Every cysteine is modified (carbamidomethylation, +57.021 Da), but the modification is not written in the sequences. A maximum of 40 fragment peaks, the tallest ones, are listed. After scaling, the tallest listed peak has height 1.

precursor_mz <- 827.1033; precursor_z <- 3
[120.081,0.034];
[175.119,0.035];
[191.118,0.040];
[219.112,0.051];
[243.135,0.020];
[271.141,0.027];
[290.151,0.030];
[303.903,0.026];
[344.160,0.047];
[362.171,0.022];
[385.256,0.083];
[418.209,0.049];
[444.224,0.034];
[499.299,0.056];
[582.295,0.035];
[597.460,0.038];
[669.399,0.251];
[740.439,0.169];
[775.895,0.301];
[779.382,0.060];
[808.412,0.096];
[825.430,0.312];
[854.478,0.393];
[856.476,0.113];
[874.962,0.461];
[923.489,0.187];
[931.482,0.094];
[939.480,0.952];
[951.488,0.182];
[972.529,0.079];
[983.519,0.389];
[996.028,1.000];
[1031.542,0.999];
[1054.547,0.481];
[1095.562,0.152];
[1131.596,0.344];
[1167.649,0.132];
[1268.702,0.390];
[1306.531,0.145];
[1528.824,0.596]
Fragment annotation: no ion series assigned
Leading candidate: no confident match
Observed mass: 2478.288 Da

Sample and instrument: The sample was sourced from Polytomella sp. SAG 198.80. Experimental condition: strain: SAG 198.80; material: cells; medium: HAP medium with acetate (1 gC/L); time: exponential growth phase. Peptides were produced with trypsin as the protease. Acquired on Q Exactive HF.